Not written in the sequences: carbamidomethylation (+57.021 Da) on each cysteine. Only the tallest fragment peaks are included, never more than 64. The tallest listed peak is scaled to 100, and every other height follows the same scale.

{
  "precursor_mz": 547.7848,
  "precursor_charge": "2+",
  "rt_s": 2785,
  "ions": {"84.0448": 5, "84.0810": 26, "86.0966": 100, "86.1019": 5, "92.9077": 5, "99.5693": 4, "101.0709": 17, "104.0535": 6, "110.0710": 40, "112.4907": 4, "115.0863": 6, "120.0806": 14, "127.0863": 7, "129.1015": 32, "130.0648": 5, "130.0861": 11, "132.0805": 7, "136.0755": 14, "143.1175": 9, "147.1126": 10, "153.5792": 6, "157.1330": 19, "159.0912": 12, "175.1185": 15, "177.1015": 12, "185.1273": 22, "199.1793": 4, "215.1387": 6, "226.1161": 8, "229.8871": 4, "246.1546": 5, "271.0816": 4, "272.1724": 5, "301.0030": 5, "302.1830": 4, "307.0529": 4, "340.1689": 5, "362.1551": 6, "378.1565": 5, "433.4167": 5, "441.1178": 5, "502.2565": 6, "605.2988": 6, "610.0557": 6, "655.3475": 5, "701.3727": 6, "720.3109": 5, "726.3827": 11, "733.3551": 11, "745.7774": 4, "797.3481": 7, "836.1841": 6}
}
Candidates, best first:
1. ALIQFM[+15.9949]EAR (95%)
Modifications: oxidation on M6 | Share of listed intensity explained: 38% | Cleavages seen: 4 of 8 | Protein: Uncharacterized protein (NITMOv2_4416, A0A0K2GIM4) | Protein's organism: Nitrospira moscoviensis
Annotation: 84.0448 imm(E-H2O), 86.0966 imm(L/I), 101.0709 imm(Q), 104.0535 imm(M), 120.0806 imm(F), 157.1330 a2, 175.1185 y1, 185.1273 b2, 246.1546 y2, 797.3481 y6

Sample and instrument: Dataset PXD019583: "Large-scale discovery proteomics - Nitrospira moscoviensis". Sample from Nitrospira moscoviensis. Experimental condition: run type: fraction series; strain: M-1; genome: NZ_CP011801.1; material: cells; medium: NOB mineral salts medium with nitrite; setting: membrane bioreactor, steady state; extract: soluble protein fraction, high pH reversed-phase fractionated; fraction: high pH fraction 6. Digestion of the proteins employed trypsin. Instrument used: Q Exactive.